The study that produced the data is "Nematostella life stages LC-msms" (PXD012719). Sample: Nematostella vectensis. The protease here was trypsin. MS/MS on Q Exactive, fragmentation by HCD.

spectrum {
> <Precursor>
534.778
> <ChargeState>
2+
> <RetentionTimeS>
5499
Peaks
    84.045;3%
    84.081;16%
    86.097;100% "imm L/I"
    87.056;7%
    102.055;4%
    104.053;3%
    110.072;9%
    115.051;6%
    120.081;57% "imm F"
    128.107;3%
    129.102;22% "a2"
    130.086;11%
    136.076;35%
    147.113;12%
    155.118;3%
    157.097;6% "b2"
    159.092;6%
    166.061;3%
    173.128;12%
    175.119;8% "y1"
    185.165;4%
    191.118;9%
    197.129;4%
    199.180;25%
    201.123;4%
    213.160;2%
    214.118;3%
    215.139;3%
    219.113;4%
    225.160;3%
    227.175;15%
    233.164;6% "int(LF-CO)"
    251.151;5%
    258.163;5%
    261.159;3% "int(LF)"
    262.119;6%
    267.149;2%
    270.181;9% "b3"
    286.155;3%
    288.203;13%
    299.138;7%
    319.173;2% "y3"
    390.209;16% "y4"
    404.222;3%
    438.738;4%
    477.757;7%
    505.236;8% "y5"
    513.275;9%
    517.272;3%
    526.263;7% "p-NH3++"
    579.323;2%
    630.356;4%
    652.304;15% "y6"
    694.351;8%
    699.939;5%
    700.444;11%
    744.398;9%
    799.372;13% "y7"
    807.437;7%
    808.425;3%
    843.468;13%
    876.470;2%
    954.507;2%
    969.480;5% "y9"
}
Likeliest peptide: VGLFFDAGSR
How sure: 99%
Also possible: none close
PTMs: none
Molecular formula: C49H73N13O14
Intensity explained: 44%
Cleavages seen: 8 of 9
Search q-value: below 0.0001
Protein match: Uncharacterized protein (NEMVEDRAFT_v1g243534, A7S8C3)
Residues: 75-84
Taxon: Nematostella vectensis
Measured neutral mass: 1067.541 Da
Probably co-isolated: LLVNINDLR, charge 2, m/z 535.32; its peaks: b2 (227.175); y2 (288.203); y4 (517.272); y5 (630.356); y6 (744.398); y7 (843.468)